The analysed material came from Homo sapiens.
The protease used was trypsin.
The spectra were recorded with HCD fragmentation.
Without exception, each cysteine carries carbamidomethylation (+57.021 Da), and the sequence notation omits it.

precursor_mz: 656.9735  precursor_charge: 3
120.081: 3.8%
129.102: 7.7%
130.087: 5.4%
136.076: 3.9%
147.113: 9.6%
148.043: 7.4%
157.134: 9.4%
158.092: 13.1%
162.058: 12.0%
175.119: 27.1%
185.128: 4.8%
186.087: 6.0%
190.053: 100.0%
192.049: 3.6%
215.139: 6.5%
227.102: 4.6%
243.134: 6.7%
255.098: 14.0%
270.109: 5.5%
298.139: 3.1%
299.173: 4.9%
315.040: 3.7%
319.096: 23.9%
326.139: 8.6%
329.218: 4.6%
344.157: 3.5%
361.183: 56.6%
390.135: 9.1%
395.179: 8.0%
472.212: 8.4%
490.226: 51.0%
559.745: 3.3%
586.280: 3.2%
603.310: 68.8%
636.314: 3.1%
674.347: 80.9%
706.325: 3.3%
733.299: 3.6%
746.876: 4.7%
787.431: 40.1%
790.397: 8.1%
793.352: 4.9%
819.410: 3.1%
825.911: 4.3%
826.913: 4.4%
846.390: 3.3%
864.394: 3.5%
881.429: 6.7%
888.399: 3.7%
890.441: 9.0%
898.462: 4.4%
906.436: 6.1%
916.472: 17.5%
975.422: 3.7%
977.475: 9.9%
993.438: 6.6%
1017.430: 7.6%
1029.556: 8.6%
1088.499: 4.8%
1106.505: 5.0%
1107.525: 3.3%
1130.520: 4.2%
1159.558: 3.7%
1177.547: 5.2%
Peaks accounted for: 674.347 [y6] | 603.310 [y5] | 361.183 [y3] | 490.226 [y4] | 787.431 [y7] | 175.119 [y1] | 916.472 [y8] | 158.092 [y1-NH3] | 157.134 [internal-LA-CO] | 1029.556 [y9] | 472.212 [y4-H2O] | 243.134 [internal-LE] | 215.139 [internal-LE-CO] | 185.128 [internal-LA] | 898.462 [y8-H2O] | 136.076 [imm Y] | 344.157 [y3-NH3] | 586.280 [y5-NH3]
Proposed peptide: (ac)-YRMEASCLELALEGER (confident)
Chemical formula: C82H133N23O29S2; Calculated monoisotopic mass: 1967.9081 Da; Mass error: -4.8 ppm; From protein: G-protein-signaling modulator 2 (GPSM2, P81274); Protein's organism: Homo sapiens; Neutral mass: 1967.899 Da; Stretches of unproven order: Y1-C7, G14-E15